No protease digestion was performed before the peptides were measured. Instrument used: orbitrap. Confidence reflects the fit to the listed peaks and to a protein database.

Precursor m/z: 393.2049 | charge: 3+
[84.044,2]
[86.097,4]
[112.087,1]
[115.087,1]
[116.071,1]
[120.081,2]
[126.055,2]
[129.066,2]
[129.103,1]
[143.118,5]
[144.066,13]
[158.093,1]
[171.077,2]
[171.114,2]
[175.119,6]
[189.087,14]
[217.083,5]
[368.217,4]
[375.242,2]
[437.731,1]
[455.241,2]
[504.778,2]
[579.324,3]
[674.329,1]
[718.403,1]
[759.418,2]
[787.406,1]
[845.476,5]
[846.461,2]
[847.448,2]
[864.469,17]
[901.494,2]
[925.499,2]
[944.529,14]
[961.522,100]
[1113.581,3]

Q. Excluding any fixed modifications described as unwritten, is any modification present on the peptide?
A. Negative.

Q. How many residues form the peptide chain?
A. Residue count: 10.

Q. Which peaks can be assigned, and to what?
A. {"84.044": "Imm-E-H2O", "86.097": "Imm-L/I", "112.087": "Imm-R-NH3", "120.081": "Imm-F", "158.093": "y(1)-NH3", "175.119": "y(1)", "189.087": "a(2)", "217.083": "b(2)", "368.217": "y(6)++", "579.324": "y(5)", "674.329": "int(PERGFS)", "718.403": "y(6)-NH3", "846.461": "y(7)-H2O", "847.448": "y(7)-NH3", "864.469": "y(7)", "961.522": "y(8)"}

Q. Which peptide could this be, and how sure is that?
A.
1. DTPERGFSLR, probability 99%

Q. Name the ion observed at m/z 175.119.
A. Peak at m/z 175.119, assigned y(1): the last residue (R), charge 1+.

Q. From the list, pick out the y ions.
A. y1, y5, y6, y7 and y8.

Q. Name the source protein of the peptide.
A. 12S rRNA N(4)-cytidine methyltransferase METTL15 (METTL15, A6NJ78), residues 178 to 187.